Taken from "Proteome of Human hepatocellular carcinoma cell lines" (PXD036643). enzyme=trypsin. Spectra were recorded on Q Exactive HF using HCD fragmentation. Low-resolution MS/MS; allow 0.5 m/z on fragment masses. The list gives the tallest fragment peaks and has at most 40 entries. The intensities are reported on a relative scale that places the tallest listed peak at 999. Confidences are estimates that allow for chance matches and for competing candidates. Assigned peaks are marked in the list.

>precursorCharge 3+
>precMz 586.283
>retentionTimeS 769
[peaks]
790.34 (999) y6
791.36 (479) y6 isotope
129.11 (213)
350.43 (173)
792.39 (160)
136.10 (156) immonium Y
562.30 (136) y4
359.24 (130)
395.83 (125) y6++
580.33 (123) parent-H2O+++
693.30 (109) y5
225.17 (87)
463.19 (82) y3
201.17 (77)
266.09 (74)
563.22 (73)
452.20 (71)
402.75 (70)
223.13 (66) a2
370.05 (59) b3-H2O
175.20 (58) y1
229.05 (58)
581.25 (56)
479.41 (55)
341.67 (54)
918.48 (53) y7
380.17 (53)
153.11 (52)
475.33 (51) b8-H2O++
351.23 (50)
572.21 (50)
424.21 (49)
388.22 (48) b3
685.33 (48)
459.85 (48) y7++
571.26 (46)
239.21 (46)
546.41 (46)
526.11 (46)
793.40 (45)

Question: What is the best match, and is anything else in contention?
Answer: YSHTVNHKPMVC(cam)QR, 99%